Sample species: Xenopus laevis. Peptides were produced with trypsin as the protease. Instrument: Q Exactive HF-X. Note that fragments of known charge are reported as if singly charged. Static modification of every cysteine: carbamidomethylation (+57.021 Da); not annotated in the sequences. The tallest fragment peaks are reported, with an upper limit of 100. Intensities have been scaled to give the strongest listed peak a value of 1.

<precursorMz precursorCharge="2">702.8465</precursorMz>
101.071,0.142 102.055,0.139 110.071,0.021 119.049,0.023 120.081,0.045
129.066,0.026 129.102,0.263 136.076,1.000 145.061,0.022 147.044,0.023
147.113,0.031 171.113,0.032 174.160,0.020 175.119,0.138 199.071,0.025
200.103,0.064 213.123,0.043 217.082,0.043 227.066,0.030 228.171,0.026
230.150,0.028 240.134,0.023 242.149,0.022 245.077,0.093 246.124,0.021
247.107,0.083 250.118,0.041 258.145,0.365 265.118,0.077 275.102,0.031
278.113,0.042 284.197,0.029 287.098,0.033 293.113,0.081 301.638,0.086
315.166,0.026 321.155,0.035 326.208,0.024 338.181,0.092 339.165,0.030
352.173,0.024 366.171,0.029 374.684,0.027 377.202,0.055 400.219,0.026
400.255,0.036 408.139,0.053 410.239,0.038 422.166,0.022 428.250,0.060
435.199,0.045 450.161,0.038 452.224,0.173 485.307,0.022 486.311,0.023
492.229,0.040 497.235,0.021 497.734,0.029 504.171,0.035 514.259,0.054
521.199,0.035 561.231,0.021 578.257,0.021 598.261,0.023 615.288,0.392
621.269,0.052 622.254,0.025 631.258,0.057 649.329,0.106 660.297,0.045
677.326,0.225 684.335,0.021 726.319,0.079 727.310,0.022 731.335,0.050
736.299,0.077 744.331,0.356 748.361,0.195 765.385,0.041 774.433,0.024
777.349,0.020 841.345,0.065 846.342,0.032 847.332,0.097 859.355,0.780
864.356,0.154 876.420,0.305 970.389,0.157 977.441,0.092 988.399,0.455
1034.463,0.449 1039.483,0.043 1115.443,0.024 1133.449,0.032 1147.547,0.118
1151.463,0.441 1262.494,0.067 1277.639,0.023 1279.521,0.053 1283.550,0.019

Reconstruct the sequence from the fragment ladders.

Precursor (2+) at m/z 702.8465: neutral mass 1403.678 Da.

y series from the C-terminal end, starting value H2O + H+ (19.018):
y1 147.113: +128.095 = K
y3 377.202: +230.089 = possibly E + T, or M + V
y4 492.229: +115.027 = D
y5 621.269: +129.040 = E
y6 736.299: +115.030 = D
y7 864.356: +128.057 = Q
y8 977.441: +113.085 = L/I
y9 1034.463: +57.022 = G
y10 1147.547: +113.084 = L/I
Mass difference, last y ion to MH+: 257.14 = possibly E + K, or R + T

Series: b; read from: N-terminus; start: a proton (1.007):
b2 145.061: +144.054 = possibly G + S
b3 258.145: +113.084 = L/I
b5 428.250: +170.105 = possibly A + V, or G + L/I

The steps fix [gap 144.054]LLGLQDED[gap 230.089]K, where a mass stands for residues that they leave open. Read L as L or I.

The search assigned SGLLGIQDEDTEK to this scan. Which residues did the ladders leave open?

144.054: SG, 144.053 by calculation
230.089: TE, 230.090 by calculation
Peptide mass: 1403.678 Da (calculated).

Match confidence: 0.99
Marked peaks: imm(Q) at 101.071 | imm(E) at 102.055 | y1-H2O at 129.102 | b2 at 145.061 | y1 at 147.113 | a3 at 230.150 | b3-H2O at 240.134 | b3 at 258.145 | y3 at 377.202 | a5 at 400.255 | b5-H2O at 410.239 | b5 at 428.250 | y4 at 492.229 | y5 at 621.269 | y6 at 736.299 | y7-H2O at 846.342 | y7-NH3 at 847.332 | y7 at 864.356 | y8 at 977.441 | y9 at 1034.463 | y10 at 1147.547